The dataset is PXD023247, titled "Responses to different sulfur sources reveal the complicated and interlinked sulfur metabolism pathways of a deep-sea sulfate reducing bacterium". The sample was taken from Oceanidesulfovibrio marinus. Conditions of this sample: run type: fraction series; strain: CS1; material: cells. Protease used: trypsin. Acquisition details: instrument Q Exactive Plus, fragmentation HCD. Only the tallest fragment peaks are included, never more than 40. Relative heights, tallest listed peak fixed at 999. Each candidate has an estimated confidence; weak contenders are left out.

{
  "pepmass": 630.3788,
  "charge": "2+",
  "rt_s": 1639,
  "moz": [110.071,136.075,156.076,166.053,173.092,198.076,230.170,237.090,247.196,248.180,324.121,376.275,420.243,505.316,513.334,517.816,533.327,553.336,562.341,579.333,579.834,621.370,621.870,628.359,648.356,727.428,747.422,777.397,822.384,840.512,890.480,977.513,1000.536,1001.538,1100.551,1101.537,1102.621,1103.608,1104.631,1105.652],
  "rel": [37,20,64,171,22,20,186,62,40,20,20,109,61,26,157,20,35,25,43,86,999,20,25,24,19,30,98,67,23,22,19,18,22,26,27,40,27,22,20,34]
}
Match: [TMT6plex]-VFGDVHK[TMT6plex]
Confidence in the match: toss-up, 60%
Lower-ranked matches: [TMT6plex]-VFGDHVK[TMT6plex] (long shot, 15%); anything else (long shot, 25%)
The peaks leave doubt about the order of one residue pair.
Measured neutral mass: 1258.743 Da
What each peak is (first sequence): 376.275 -> y1, 513.334 -> y2, 727.428 -> y4, 533.327 -> b3, 648.356 -> b4, 747.422 -> b5, 621.370 -> parent-H2O++, 621.870 -> parent-NH3++, 110.071 -> imm(H), 230.170 -> tag ion